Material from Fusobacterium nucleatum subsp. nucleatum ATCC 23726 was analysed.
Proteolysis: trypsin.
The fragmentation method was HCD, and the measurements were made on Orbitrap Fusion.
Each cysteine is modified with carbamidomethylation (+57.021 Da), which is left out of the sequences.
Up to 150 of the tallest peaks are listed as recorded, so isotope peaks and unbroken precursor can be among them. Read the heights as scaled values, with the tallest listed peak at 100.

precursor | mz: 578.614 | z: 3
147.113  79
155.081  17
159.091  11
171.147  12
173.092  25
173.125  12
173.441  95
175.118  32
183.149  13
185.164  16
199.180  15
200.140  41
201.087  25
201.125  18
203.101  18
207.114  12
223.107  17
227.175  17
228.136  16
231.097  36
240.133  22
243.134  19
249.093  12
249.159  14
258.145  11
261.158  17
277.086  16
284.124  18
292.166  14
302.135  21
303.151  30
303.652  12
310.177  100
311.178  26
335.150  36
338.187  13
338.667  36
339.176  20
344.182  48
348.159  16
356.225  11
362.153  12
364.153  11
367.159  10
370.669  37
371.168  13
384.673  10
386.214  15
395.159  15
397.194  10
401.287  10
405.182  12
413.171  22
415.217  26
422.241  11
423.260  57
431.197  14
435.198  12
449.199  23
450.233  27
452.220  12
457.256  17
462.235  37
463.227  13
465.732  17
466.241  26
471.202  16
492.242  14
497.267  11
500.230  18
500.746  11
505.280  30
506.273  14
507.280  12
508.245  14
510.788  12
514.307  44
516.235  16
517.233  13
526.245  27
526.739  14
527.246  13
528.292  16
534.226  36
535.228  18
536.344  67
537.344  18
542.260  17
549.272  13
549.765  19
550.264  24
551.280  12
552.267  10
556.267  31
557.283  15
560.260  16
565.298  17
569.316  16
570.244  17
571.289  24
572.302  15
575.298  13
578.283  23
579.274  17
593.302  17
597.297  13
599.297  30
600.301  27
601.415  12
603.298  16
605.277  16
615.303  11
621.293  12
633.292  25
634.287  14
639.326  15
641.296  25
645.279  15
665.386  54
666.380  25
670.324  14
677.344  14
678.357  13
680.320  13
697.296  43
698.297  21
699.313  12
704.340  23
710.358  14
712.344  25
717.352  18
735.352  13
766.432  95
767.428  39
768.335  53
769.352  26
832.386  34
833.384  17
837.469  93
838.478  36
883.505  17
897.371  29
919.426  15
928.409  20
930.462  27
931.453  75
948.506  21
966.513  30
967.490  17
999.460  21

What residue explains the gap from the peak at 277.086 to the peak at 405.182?
Observed difference: 128.096. Matching residue: lysine (K). Residue mass: 128.095.

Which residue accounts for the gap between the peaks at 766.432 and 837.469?
The distance between the peaks is 71.037, which fits the residue mass of alanine (A), 71.037.

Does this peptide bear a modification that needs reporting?
Modified: yes (oxidation on M1).

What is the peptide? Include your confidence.
M[+15.9949]EKEYAEATELLYK
ID confidence: 0.99
Close rivals: none in contention

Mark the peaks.
- y1, 147.113
- a2, 249.093
- b2, 277.086
- internal EAT-H2O, 284.124
- y2-H2O, 292.166
- internal EAT, 302.135
- y2, 310.177
- y2 isotope, 311.178
- internal TEL, 344.182
- internal EYA, 364.153
- b6^2, 384.673
- b3, 405.182
- internal ATEL, 415.217
- y3, 423.260
- internal KEYA, 492.242
- b4, 534.226
- b4 isotope, 535.228
- y4, 536.344
- y4 isotope, 537.344
- precursor-CH4SO^3, 557.283
- b5-CH4SO, 633.292
- y5, 665.386
- b5, 697.296
- b5 isotope, 698.297
- y6, 766.432
- b6, 768.335
- y7, 837.469
- y7 isotope, 838.478
- b7, 897.371
- y8-H2O, 948.506
- y8, 966.513